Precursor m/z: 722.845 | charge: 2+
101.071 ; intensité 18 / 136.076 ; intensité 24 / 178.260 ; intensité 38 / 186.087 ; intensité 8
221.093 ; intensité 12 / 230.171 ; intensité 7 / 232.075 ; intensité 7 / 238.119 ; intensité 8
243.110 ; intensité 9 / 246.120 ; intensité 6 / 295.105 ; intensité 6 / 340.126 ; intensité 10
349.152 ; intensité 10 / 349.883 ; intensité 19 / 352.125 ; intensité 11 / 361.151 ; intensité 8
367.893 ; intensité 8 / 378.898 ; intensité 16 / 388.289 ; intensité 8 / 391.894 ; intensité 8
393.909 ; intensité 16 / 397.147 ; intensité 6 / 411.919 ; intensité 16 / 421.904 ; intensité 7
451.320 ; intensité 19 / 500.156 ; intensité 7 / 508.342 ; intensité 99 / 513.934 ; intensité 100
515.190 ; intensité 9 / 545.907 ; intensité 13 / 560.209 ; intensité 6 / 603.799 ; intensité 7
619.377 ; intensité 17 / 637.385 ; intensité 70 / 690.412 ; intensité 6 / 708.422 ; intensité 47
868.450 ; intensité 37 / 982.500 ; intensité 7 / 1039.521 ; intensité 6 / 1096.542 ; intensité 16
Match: YGQGGNC(cam)AEGK(tmtpro)
Confidence: 0.99
Cleavages seen: 9 of 10
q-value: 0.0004
From protein: Secernin-3 (Scrn3, Q3TMH2)
Residues: 137-147
Species: Mus musculus
Precursor neutral mass: 1443.675 Da
Labelled peaks: immonium Q (101.07) | immonium Y (136.08) | int GQ (186.09) | b2 (221.09) | int C(cam)A (232.08) | int GQG (243.11) | b3 (349.15) | y1 (451.32) | y2 (508.34) | b6-NH3 (560.21) | y9-H2O 2+ (603.80) | y3-H2O (619.38) | y3 (637.39) | y4-H2O (690.41) | y4 (708.42) | y5 (868.45) | y6 (982.50) | y7 (1039.52) | y8 (1096.54)

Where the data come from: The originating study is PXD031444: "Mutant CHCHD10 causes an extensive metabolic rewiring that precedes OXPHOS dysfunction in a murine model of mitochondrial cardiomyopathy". The sample is from Mus musculus. Conditions of this sample: material: heart. Protease used: trypsin. The fragmentation method was HCD, and the measurements were made on Orbitrap Fusion Lumos.